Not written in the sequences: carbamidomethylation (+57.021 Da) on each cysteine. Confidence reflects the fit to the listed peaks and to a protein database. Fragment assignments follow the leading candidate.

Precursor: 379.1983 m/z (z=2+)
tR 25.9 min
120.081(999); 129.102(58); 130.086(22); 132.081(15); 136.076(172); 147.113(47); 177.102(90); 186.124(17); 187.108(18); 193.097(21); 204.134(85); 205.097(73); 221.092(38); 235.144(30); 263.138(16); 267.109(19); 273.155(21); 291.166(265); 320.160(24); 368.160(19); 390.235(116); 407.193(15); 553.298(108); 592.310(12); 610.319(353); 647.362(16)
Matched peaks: 147.113: y1, 204.134: y2, 291.166: y3, 390.235: y4, 553.298: y5, 610.319: y6, 205.097: b2, 368.160: b3, 129.102: y1-H2O, 130.086: y1-NH3, 186.124: y2-H2O, 187.108: y2-NH3, 273.155: y3-H2O, 592.310: y6-H2O, 177.102: a2, 193.097: GY-CO internal, 221.092: GY internal, 235.144: YV-CO internal, 263.138: YV internal, 320.160: GYV internal, 407.193: GYVS internal, 120.081: imm F, 136.076: imm Y
Leading candidate: FGYVSGK (high, 99%)
PTMs: none
Molecular formula: C36H52N8O10
Calculated monoisotopic mass: 756.3806 Da
Matched intensity: 98%
Backbone bonds with an ion: 6 of 6
Precursor neutral mass: 756.382 Da

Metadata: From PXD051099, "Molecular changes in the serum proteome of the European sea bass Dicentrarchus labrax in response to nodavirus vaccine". The sample was taken from Dicentrarchus labrax. Sample conditions: material: blood serum. Proteolytic enzyme: trypsin. Tandem mass spectra were obtained on Orbitrap Exploris 480.